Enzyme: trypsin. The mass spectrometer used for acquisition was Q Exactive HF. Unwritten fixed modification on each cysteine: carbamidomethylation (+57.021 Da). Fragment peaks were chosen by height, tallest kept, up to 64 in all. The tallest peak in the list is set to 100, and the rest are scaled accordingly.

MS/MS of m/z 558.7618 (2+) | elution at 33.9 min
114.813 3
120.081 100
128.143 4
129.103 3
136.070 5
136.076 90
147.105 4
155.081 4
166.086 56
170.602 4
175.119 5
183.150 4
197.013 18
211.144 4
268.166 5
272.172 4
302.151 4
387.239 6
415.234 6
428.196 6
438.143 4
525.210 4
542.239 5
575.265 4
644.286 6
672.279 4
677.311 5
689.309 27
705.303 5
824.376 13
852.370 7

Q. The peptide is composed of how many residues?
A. 9 residues in total.

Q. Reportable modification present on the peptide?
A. No modifications to list.

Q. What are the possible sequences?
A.
- FPGLCNYVF, 0.99

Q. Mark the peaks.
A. imm. F (120.081); imm. Y (136.076); int PG (155.081); y1 (166.086); int PGL (268.166); b3 (302.151); a4 (387.239); b4 (415.234); int PGLC (428.196); int CNY (438.143); int PGLCN (542.239); b5 (575.265); b6-NH3 (672.279); b6 (689.309); int PGLCNY (705.303); a7 (824.376); b7 (852.370)

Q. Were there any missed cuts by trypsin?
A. The peptide contains none.